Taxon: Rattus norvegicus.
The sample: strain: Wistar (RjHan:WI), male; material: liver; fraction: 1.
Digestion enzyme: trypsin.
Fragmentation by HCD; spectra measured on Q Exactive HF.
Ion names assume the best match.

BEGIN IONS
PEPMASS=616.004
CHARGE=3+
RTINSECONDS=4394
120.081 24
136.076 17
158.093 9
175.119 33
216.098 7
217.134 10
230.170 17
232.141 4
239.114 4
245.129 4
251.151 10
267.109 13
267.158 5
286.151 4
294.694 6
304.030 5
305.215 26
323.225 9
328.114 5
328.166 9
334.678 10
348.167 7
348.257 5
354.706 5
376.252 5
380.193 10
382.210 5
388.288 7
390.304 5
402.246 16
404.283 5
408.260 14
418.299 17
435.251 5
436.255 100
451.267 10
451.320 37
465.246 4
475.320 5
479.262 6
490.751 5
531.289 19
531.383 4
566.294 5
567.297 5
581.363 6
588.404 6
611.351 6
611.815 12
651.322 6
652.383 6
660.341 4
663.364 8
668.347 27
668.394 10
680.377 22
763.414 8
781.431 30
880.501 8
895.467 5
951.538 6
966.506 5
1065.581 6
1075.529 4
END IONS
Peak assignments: y1 175.119, y3 402.246, y4 531.289, y5 668.347, y5²⁺ 334.678, y7 880.501, y8 951.538, b1 436.255, b3 680.377, b4 781.431, b5 895.467, b6 966.506, b7 1065.581, y1-NH3 158.093, y2-NH3 286.151, y5-NH3 651.322, y6-H2O²⁺ 382.210, b4-H2O 763.414, a1 408.260, a3 652.383, internal TN 216.098, internal PF-CO 217.134, internal HE-CO 239.114, internal PF 245.129, internal IH 251.151, internal HE 267.109, internal IHE 380.193, internal VIHE 479.262, immonium F 120.081, cleaved tag 305.215
Sequences that fit:
#1 [TMTpro]-MPFTNAVIHEVQR: very strong, 99%
Elemental formula: C76[13C]7H133N21[15N]2O22S | Theoretical neutral mass: 1844.9892 Da | Bonds covered: 10 of 12 | Precursor neutral mass: 1844.990 Da | Order not fixed by the main ion series: P2-F3, V11-Q12